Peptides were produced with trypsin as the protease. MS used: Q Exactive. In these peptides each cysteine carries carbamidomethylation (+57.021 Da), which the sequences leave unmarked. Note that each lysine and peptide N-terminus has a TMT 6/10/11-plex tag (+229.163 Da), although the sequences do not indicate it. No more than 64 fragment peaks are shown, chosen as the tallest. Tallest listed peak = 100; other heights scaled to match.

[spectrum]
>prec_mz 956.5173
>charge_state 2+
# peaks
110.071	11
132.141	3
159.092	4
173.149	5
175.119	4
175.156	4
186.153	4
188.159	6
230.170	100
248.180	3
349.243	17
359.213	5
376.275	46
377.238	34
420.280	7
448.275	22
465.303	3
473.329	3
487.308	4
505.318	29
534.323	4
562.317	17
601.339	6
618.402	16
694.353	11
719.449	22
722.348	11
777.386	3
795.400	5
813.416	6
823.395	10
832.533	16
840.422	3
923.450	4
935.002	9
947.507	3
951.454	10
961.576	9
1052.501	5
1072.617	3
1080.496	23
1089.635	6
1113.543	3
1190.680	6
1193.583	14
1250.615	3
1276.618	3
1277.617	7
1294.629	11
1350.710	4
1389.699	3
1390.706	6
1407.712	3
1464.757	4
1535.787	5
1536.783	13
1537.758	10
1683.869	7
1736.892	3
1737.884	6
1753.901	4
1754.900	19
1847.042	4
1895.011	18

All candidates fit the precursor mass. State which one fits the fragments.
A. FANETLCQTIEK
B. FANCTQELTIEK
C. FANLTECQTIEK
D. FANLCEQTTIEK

It is B, FANCTQELTIEK. Matches (b and y ions) = 14 for A, 21 for B, 14 for C and 14 for D.

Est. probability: 99%
What each peak is: y(1) (376.275), y(2) (505.318), y(3) (618.402), y(4) (719.449), y(5) (832.533), y(6) (961.576), y(7) (1089.635), y(8) (1190.680), y(9) (1350.710), y(10) (1464.757), y(11) (1535.787), b(1) (377.238), b(2) (448.275), b(3) (562.317), b(4) (722.348), b(5) (823.395), b(6) (951.454), b(7) (1080.496), b(8) (1193.583), b(9) (1294.629), b(10) (1407.712), y(2)-H2O (487.308), y(7)-NH3 (1072.617), b(9)-H2O (1276.618), b(10)-H2O (1389.699), a(1) (349.243), a(2) (420.280), a(3) (534.323), a(4) (694.353), a(5) (795.400), a(7) (1052.501), precursor-H2O++ (947.507), whole tag (230.170)